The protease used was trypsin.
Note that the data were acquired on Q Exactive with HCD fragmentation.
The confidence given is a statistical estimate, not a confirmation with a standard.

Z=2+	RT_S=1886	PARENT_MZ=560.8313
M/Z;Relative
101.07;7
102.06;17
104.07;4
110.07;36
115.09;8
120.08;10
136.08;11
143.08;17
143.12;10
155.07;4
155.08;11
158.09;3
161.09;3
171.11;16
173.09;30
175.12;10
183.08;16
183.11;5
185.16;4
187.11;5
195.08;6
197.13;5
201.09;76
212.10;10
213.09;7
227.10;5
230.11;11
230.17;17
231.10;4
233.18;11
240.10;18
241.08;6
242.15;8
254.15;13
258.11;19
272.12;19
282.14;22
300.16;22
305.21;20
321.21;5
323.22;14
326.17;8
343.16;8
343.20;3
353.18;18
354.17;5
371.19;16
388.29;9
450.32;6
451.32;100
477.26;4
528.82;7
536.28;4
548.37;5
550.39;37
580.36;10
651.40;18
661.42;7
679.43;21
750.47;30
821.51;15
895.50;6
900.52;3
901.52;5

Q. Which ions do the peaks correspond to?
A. {"451.32": "y1", "550.39": "y2", "679.43": "y3", "750.47": "y4", "821.51": "y5", "201.09": "b2", "300.16": "b3", "371.19": "b4", "661.42": "y3-H2O", "183.08": "b2-H2O", "282.14": "b3-H2O", "353.18": "b4-H2O", "102.06": "a1", "173.09": "a2", "343.20": "a4", "115.09": "internal-AA-CO", "143.08": "internal-AA", "143.12": "internal-AV-CO", "171.11": "internal-AV", "242.15": "internal-AVA", "272.12": "internal-AAE", "305.21": "cleaved tag"}

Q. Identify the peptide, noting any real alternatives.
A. EAVAAEVK[TMTpro]
Match confidence: near certain

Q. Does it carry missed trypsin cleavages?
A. Zero missed sites.

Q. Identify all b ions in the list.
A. b2, b3 and b4.

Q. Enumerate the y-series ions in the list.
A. y1, y2, y3, y4 and y5.

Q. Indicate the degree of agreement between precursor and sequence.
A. theoretical_mz=560.8303; error=+1.8 ppm.